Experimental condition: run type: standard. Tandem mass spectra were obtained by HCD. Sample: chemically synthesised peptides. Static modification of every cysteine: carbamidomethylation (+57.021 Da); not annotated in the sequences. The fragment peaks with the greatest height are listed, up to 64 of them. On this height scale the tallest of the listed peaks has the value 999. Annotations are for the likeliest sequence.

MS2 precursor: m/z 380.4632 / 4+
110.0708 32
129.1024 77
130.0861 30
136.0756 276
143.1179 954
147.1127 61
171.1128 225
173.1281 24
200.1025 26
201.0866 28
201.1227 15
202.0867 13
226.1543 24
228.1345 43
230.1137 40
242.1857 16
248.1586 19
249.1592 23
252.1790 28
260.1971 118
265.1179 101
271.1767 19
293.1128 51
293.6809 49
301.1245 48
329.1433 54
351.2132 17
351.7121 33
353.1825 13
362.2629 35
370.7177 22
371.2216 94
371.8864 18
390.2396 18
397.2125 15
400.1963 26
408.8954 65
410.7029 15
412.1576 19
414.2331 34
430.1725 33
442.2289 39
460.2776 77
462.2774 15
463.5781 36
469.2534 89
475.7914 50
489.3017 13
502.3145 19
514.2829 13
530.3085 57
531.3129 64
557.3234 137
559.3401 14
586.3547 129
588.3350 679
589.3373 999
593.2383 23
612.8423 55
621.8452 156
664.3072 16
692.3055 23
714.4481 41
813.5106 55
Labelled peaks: [(147.11, "y1"), (248.16, "y2"), (489.30, "y4"), (586.35, "y5"), (293.68, "y5^2+"), (714.45, "y6"), (813.51, "y7"), (475.79, "y8^2+"), (557.32, "y9^2+"), (371.89, "y9^3+"), (621.85, "y10^2+"), (469.25, "y11^3+"), (129.10, "y1-H2O"), (130.09, "y1-NH3"), (612.84, "y10-H2O^2+"), (249.16, "a2"), (400.20, "int YHV"), (412.16, "int EYH-H2O"), (430.17, "int EYH"), (593.24, "int YEYH"), (110.07, "H immonium"), (136.08, "Y immonium")]
Top candidate: IYEYHVKPLQTK
Estimated probability: 99%
Elemental formula: C72H111N17O19 | Monoisotopic mass: 1517.8242 Da | Bond coverage: 10 of 11 | Measured neutral mass: 1517.824 Da | Order taken from the database: L9-Q10